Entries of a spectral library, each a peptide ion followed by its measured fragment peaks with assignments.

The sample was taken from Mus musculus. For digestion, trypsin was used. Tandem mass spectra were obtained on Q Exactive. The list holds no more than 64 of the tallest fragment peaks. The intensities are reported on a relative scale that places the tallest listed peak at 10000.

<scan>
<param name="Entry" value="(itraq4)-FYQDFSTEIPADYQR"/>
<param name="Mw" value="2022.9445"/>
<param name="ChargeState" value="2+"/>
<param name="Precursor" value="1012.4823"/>
<mz_array>103.883 110.071 112.086 118.329 120.081 126.798 136.076 145.108 157.133 158.092 169.097 175.119 181.097 182.601 185.503 216.098 264.184 267.801 268.141 268.886 284.124 286.151 291.214 292.129 292.177 303.178 318.145 372.116 407.159 419.192 427.246 432.189 447.188 455.241 466.241 472.268 488.221 555.304 558.303 561.123 561.743 571.256 575.249 581.269 583.300 601.308 698.327 705.744 714.388 732.330 743.310 749.360 845.396 862.441 991.488 1020.521 1055.362 1092.533 1179.564 1326.635 1441.654 1442.665 1552.697</mz_array>
<intensity_array>297 731 369 360 372 348 1366 4004 527 840 393 5332 1157 428 401 448 1703 501 673 480 2178 1099 936 1460 4348 900 479 467 618 539 701 523 835 1028 10000 1477 1527 930 592 505 505 570 943 874 1864 1528 4714 648 662 1642 611 4209 1057 2050 1196 665 596 1154 1702 1647 878 936 806</intensity_array>
<label>"" "" "imm(R-NH3)" "" "imm(F)" "" "imm(Y)" "intact tag" "" "y1-NH3" "int. PA" "y1" "" "" "" "" "a1" "" "" "" "int. PAD" "y2-NH3" "" "int. YQ" "b1" "y2" "" "" "int. YQD" "" "a2" "" "int. PADY" "b2" "y3" "" "" "a3" "" "" "" "" "int. PADYQ" "y4" "b3" "" "b4" "" "" "y6-NH3" "" "y6" "b5" "y7" "y8" "" "" "y9" "y10" "y11" "y12" "y12 13C" "y13-NH3"</label>
</scan>
Certainty: 0.99

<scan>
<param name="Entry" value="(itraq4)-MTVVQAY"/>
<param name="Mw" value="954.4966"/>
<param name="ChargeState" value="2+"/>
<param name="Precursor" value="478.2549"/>
<mz_array>101.071 110.071 120.081 130.065 136.076 145.108 155.082 156.113 158.092 159.092 163.119 165.055 174.135 175.119 182.081 195.088 199.072 201.124 202.130 207.113 227.066 228.134 248.155 253.118 262.151 263.139 271.176 276.150 288.203 291.215 296.135 337.200 342.093 359.187 363.185 365.194 377.198 399.210 404.245 422.256 430.260 432.240 434.219 448.272 458.256 475.262 476.266 491.240 505.257 512.295 523.279 524.283 547.340 575.335 592.362 626.310 654.305 666.299 667.305 698.374 699.376 703.394 810.398 814.405</mz_array>
<intensity_array>1306 1151 371 271 4746 878 352 341 450 974 2051 3101 489 2328 6255 421 493 277 1010 378 720 339 355 1283 410 316 493 1059 5156 1221 286 499 1439 711 328 850 3245 593 640 934 330 2871 797 1910 1483 352 10000 882 359 339 331 509 825 5210 953 284 391 751 1952 318 396 1175 1246 290</intensity_array>
<label>"imm(Q)" "" "" "" "imm(Y)" "intact tag" "" "" "" "" "" "" "" "" "y1" "" "" "int. TV" "" "" "" "int. VQ" "a1" "y2" "" "" "" "b1" "" "" "" "" "" "b2-H2O" "" "" "b2" "" "" "" "" "" "" "a3" "b3-H2O" "" "b3" "" "" "" "" "" "a4" "b4" "" "" "" "" "" "" "" "b5" "" ""</label>
</scan>
Certainty: 0.98

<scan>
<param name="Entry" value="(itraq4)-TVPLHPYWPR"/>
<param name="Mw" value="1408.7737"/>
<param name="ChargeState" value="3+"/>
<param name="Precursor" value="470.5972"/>
<mz_array>110.071 120.081 136.076 140.082 145.108 158.092 159.092 167.082 173.129 175.119 183.149 201.123 212.139 218.161 233.128 235.119 246.157 251.150 255.145 258.193 261.123 272.172 291.215 301.199 317.230 320.208 322.153 327.215 343.222 345.225 346.714 348.203 350.148 357.262 359.687 371.277 374.180 380.172 388.267 395.203 419.167 419.211 424.198 437.178 441.224 442.278 443.201 447.202 453.343 458.251 461.211 508.287 527.368 532.251 553.359 555.363 609.336 621.314 664.425 701.341 718.367 795.414 855.427 1065.562</mz_array>
<intensity_array>10000 458 608 240 515 422 850 388 416 1805 278 194 338 428 2500 208 1365 190 2345 360 2028 1930 501 266 432 320 308 345 212 4307 304 253 332 202 643 240 218 204 269 304 266 311 444 364 804 911 306 737 269 2761 682 277 1421 281 214 3472 416 4436 279 322 7598 181 341 219</intensity_array>
<label>"imm(H)" "" "imm(Y)" "" "intact tag" "y1-NH3" "imm(W)" "" "" "y1" "" "" "" "a1" "int. PY-CO" "int. HP" "b1" "int. LH" "y2-NH3" "" "int. PY" "y2" "" "" "a2" "" "int. YW-CO" "b2-H2O" "" "b2" "b5(2+)" "int. PLH" "int. YW" "" "y5(2+)" "" "" "" "" "" "" "" "" "" "y3-NH3" "b3" "" "int. PYW" "" "y3" "" "" "a4" "" "" "b4" "b9-H2O(2+)" "y4" "" "y5-NH3" "y5" "" "y6" "y8"</label>
</scan>
Certainty: 0.99

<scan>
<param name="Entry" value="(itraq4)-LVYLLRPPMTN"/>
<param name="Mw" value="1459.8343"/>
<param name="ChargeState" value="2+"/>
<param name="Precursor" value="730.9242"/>
<mz_array>104.053 110.071 112.087 120.081 133.061 136.076 142.086 145.108 145.114 159.112 175.119 230.197 234.108 249.159 253.166 258.193 263.138 270.191 274.152 291.215 326.153 329.267 330.148 347.174 357.262 376.222 383.276 387.236 427.199 445.210 462.201 486.303 489.308 492.330 520.325 541.244 542.226 546.339 559.254 633.409 645.409 688.364 698.330 715.352 758.495 801.447 811.416 828.440 885.567 924.500 941.524 990.544 991.546 1015.573 1087.559 1089.596 1090.614 1104.587 1186.627 1202.706 1203.655 1299.712 1300.714 1316.741</mz_array>
<intensity_array>964 809 875 2150 765 1588 1290 6756 1047 744 1778 3364 1094 792 1478 7810 888 717 2427 1654 1013 857 720 832 3489 1604 1026 2108 847 790 712 1727 755 2076 5530 716 2696 2118 10000 2862 1549 6013 1160 1149 1691 2775 1017 2711 1083 1303 3308 830 871 814 3355 811 711 5322 2411 1003 4215 2468 3229 4889</intensity_array>
<label>"imm(M)" "" "imm(R-NH3)" "" "y1" "imm(Y)" "" "intact tag" "" "" "" "a1" "y2" "" "" "b1" "int. VY" "int. LR" "" "" "int. PPM" "a2" "int. PMT" "" "b2" "int. VYL" "int. LLR" "" "int. PPMT" "" "y4" "" "int. VYLL" "a3" "b3" "y5-H2O" "y5-NH3" "int. YLLR" "y5" "b4" "" "" "y6-NH3" "y6" "" "" "y7-NH3" "y7" "b6-NH3" "y8-NH3" "y8" "" "" "" "y9-NH3" "" "" "y9" "y10-NH3" "" "y10" "" "" ""</label>
</scan>
Certainty: 0.99